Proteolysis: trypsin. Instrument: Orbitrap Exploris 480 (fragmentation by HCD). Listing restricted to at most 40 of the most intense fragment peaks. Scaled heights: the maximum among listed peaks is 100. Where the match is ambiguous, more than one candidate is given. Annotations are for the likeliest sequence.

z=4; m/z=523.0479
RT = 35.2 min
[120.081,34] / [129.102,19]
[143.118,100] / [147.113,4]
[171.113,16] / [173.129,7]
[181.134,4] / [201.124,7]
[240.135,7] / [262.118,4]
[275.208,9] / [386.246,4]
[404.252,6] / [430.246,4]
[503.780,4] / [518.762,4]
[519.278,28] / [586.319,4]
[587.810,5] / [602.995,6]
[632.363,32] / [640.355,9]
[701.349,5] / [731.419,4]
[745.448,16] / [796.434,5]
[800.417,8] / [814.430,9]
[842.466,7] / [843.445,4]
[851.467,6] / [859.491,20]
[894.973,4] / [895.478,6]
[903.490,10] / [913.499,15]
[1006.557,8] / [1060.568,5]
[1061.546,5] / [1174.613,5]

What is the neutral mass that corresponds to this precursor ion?
Subtract 1.00728 from the m/z and multiply the result by 4: 2088.162 Da.

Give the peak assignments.
147.113 [y1+]; 275.208 [y2+]; 404.252 [y3+]; 519.278 [y4+]; 632.363 [y5+]; 745.448 [y6+]; 859.491 [y7+]; 430.246 [y7++]; 1006.557 [y8+]; 503.780 [y8++]; 731.419 [y12++]; 903.490 [y15++]; 640.355 [y16+++]; 171.113 [b2+]; 129.102 [y1-H2O+]; 386.246 [y3-H2O+]; 842.466 [y7-NH3+]; 851.467 [y14-NH3++]; 894.973 [y15-NH3++]; 143.118 [a2+]; 173.129 [int LS-CO]; 201.124 [int LS]; 262.118 [int FN]; 120.081 [F immonium]; 895.478 [y15-NH3++ isotope]

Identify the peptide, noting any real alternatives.
GILSQEKIDVFNLIDEKK - 0.99

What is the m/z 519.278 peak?
You are looking at y4+ at m/z 519.278, which corresponds to the last 4 residues (DEKK), charge 1+.

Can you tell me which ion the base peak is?
The peak at m/z 143.118 belongs to a2+, i.e. the first 2 residues (GI), charge 1+, minus CO.